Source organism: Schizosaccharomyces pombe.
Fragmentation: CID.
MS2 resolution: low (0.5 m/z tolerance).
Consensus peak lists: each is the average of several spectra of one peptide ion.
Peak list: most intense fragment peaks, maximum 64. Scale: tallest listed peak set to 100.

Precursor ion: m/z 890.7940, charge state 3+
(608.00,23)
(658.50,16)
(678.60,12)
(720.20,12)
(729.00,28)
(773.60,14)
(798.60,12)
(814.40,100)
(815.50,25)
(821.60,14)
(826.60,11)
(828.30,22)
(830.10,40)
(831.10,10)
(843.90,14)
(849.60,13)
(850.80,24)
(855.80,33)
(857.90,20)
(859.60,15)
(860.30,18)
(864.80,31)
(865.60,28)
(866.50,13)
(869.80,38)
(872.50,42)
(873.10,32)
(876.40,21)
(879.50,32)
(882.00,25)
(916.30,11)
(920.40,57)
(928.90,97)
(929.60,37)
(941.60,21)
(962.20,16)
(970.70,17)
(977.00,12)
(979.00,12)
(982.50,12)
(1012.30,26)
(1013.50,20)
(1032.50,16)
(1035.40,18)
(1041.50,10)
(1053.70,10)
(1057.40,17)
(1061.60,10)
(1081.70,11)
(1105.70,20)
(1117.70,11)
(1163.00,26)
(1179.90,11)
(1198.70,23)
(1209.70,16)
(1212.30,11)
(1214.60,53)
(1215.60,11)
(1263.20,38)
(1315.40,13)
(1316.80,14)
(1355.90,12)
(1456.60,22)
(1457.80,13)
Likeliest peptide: HGEVSFNGLAPVFTPFGVPNSQIQK
Est. probability: 0.90
Not ruled out: none close
Modified residues: none; Formula: C123H184N32O35; Calculated monoisotopic mass: 2669.3602 Da; Protein match: Actin cytoskeleton-regulatory complex protein end3 (end3, Q9USZ7)
Identified fragments:
814.40 → y7
1214.60 → y11
608.00 → y11(2+)
658.50 → y12(2+)
830.10 → y15(2+)
828.30 → b8
678.60 → b13(2+)
1456.60 → b14
729.00 → b14(2+)
850.80 → b16(2+)
879.50 → b17(2+)
928.90 → b18(2+)
1198.70 → b23(2+)
815.50 → y7+i
1215.60 → y11+i